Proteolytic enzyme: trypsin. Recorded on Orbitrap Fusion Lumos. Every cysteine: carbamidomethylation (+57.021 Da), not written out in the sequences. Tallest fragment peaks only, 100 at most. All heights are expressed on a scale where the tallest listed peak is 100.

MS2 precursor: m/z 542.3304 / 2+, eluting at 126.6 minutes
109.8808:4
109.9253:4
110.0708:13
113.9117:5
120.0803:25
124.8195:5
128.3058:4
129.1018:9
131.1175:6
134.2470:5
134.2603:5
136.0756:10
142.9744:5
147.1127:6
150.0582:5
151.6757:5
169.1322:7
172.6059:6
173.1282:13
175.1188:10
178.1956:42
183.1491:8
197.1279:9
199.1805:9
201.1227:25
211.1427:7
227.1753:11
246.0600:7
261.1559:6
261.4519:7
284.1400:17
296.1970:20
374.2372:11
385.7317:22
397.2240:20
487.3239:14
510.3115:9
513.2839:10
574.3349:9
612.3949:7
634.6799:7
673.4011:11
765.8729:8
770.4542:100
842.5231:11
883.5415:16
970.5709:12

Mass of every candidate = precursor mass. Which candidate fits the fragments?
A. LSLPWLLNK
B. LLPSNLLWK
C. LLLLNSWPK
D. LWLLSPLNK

Answer: A

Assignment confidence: 99%
Marked peaks:
129.1018: y1-H2O
147.1127: y1
173.1282: a2
183.1491: int(LP-CO)
199.1805: int(LL-CO)
201.1227: b2
211.1427: int(LP)
227.1753: int(LL)
261.1559: y2
284.1400: int(PW)
296.1970: b3-H2O
374.2372: y3
385.7317: y6++
397.2240: int(LPW)
487.3239: y4
673.4011: y5
770.4542: y6
883.5415: y7
970.5709: y8